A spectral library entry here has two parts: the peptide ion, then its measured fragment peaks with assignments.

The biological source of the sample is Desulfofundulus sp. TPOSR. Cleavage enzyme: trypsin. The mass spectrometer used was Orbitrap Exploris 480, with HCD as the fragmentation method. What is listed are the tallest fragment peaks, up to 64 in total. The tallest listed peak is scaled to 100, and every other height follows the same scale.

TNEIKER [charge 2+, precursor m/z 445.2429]
(101.072, 18)
(102.056, 19) [imm. E]
(110.072, 34)
(127.088, 11)
(129.067, 14)
(129.103, 100)
(130.087, 24)
(131.082, 8)
(143.119, 13)
(147.114, 37)
(155.082, 8)
(157.134, 35)
(158.093, 7) [y1-NH3]
(159.078, 9)
(173.130, 9)
(175.120, 46) [y1]
(185.129, 13)
(187.145, 8)
(211.120, 18)
(216.099, 26) [b2]
(244.167, 14)
(258.147, 12)
(272.174, 11)
(304.164, 11) [y2]
(328.688, 7) [y5-H2O^2+]
(345.143, 7) [b3]
(354.218, 8)
(394.720, 16) [y6^2+]
(401.708, 8)
(417.257, 8)
(428.236, 11)
(432.262, 29) [y3]
(436.241, 12) [parent-H2O^2+]
(436.734, 23) [parent-NH3^2+]
(451.232, 10)
(454.239, 8)
(484.290, 17)
(485.294, 18)
(545.343, 24) [y4]
(579.329, 18)
(586.318, 7) [b5]
(613.335, 15)
(614.336, 40)
(634.323, 8)
(656.367, 10) [y5-H2O]
(657.381, 7)
(663.349, 38)
(665.296, 8)
(674.383, 32) [y5]
(676.424, 12)
(688.372, 10)
(705.383, 20)
(707.426, 15)
(715.386, 24)
(716.376, 11)
(719.339, 11)
(732.387, 10)
(736.335, 18)
(742.380, 9)
(743.378, 39)
(761.400, 8)
(773.402, 7)
(788.430, 9) [y6]
(799.409, 13)
ID confidence: very high

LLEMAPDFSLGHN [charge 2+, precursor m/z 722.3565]
(102.056, 9) [imm. E]
(104.054, 14) [imm. M]
(110.072, 10) [imm. H]
(120.082, 11) [imm. F]
(129.103, 24)
(136.077, 7)
(143.118, 6)
(199.182, 56) [a2]
(227.177, 44) [b2]
(233.096, 7)
(243.136, 13) [internal LE]
(270.121, 10) [y2]
(314.176, 5)
(316.170, 7)
(317.220, 13)
(327.143, 19) [y3]
(332.127, 10)
(356.220, 32) [b3]
(374.175, 6) [internal LEM]
(388.258, 13)
(443.711, 21) [y8^2+]
(445.214, 13) [internal LEMA]
(479.226, 8) [y9^2+]
(487.265, 6) [b4]
(501.343, 6)
(527.261, 11) [y5]
(530.311, 8)
(548.965, 8)
(572.381, 11)
(620.002, 8)
(632.675, 10)
(638.352, 17)
(672.350, 6)
(674.328, 15) [y6]
(701.419, 13)
(726.352, 8)
(742.881, 7)
(751.910, 6)
(754.358, 16)
(772.371, 6)
(780.418, 8)
(789.369, 9) [y7]
(811.505, 9)
(812.467, 10)
(815.936, 7)
(830.473, 34)
(836.956, 7)
(869.391, 11) [y8-NH3]
(872.474, 16)
(872.951, 7)
(886.414, 100) [y8]
(891.497, 6)
(901.509, 20)
(920.986, 6)
(929.498, 33)
(940.496, 6)
(942.515, 6)
(957.459, 36) [y9]
(983.552, 12)
(1062.540, 7)
(1088.494, 20) [y10]
(1199.524, 10) [y11-H2O]
(1217.544, 25) [y11]
(1218.532, 9)
ID confidence: very high